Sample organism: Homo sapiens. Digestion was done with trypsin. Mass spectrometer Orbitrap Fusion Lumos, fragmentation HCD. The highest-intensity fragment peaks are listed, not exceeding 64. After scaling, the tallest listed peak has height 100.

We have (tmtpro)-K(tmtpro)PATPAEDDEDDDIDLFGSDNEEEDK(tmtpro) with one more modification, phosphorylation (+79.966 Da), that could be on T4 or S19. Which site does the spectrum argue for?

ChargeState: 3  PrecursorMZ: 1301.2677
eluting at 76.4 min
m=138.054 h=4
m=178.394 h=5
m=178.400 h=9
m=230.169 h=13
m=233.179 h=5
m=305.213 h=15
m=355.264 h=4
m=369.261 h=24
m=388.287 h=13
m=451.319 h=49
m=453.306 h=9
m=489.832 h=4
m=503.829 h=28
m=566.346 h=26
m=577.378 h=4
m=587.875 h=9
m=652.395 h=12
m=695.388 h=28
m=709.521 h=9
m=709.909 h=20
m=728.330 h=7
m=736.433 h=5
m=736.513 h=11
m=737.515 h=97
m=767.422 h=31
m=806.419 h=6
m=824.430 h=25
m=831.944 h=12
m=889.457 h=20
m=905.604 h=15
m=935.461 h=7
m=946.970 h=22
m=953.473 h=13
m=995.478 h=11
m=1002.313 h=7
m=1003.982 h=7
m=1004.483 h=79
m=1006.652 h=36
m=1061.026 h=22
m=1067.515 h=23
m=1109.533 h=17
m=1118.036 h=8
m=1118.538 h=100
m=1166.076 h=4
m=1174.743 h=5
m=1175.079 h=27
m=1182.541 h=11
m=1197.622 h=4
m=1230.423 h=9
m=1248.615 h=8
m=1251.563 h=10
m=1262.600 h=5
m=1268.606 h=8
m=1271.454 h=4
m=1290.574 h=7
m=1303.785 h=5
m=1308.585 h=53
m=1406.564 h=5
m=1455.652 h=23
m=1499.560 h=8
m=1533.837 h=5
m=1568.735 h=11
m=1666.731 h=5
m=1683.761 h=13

Modification site S19, peptide (tmtpro)-K(tmtpro)PATPAEDDEDDDIDLFGS(ph)DNEEEDK(tmtpro). For b_13++ at 1004.483, b_4 at 1006.652 and b_15++ at 1118.538, S19 gives a match and placement on T4 gives none.

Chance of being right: 99%
Peak annotations: 451.319 -> y_1 +K(tmtpro), 566.346 -> y_2 +D, 695.388 -> y_3 +E, 824.430 -> y_4 +E, 953.473 -> y_5 +E, 1067.515 -> y_6 +N, 1182.541 -> y_7 +D, 1406.564 -> y_9 +GS(ph), 737.515 -> b_1 +(tmtpro)-K(tmtpro), 369.261 -> b_1++, 905.604 -> b_3 +PA, 453.306 -> b_3++, 1006.652 -> b_4 +T, 503.829 -> b_4++, 1174.743 -> b_6 +PA, 587.875 -> b_6++, 1303.785 -> b_7 +E, 652.395 -> b_7++, 709.909 -> b_8++ +D, 1533.837 -> b_9 +D, 767.422 -> b_9++, 831.944 -> b_10++ +E, 889.457 -> b_11++ +D, 946.970 -> b_12++ +D, 1004.483 -> b_13++ +D, 1061.026 -> b_14++ +I, 1118.538 -> b_15++ +D, 1175.079 -> b_16++ +L, 1248.615 -> b_17++ +F, 806.419 -> y_4-H2O, 935.461 -> y_5-H2O, 1251.563 -> y_8-H3PO4, 1308.585 -> y_9-H3PO4, 1455.652 -> y_10-H3PO4, 728.330 -> y_10-H3PO4++, 1568.735 -> y_11-H3PO4, 1683.761 -> y_12-H3PO4, 995.478 -> b_13-H2O++, 1109.533 -> b_15-H2O++, 1166.076 -> b_16-H2O++, 709.521 -> a_1, 1268.606 -> precursor-H3PO4+++, 305.213 -> cleaved tag